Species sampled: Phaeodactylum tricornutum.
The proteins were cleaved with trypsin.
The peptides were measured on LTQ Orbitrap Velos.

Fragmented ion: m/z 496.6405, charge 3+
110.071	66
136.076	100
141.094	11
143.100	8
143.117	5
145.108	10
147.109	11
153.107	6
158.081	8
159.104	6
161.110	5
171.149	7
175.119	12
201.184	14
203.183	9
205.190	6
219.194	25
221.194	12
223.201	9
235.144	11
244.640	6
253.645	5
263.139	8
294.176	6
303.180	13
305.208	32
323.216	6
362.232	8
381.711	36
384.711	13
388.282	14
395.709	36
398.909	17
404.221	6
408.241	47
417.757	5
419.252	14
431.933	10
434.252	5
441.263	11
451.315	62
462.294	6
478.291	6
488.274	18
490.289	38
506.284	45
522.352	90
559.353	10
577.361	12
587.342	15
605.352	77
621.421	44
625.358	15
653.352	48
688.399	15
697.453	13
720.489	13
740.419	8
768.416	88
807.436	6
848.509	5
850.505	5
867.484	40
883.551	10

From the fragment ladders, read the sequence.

For the precursor at m/z 496.6405 in charge state 3+, the neutral mass is 1486.900 Da.

y series from the C-terminal end, starting value H2O + H+ (19.018):
y1 451.315: +432.297 = K(+304.21)
y2 522.352: +71.037 = A
y3 621.421: +99.069 = V
y4 720.489: +99.068 = V
y5 883.551: +163.062 = Y
Mass difference, last y ion to MH+: 604.36 = a gap of unknown composition

Take a proton (1.007) as the start and read the b series from the N-terminus:
b1 419.252: +418.245 = N with the terminal +304.21
b2 506.284: +87.032 = S
b3 605.352: +99.068 = V
b4 768.416: +163.064 = Y
b5 867.484: +99.068 = V
What is left from the last b ion to MH+ less water: 602.41 = a gap of unknown composition

The peptide matched here is (+304.21)-NSVYVVAK(+304.21); its mass is calculated as 1486.897 Da.

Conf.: 99%
Assignments: imm Y 136.08, y2+ 522.35, b4+ 768.42, b3+ 605.35, y1+ 451.32, b2+ 506.28, y3+ 621.42, b5+ 867.48, b2-H2O+ 488.27, b3-H2O+ 587.34, b1+ 419.25, y4+ 720.49, a3+ 577.36, internal-VY-CO 235.14, y5+ 883.55, a4+ 740.42, internal-VY 263.14, a2+ 478.29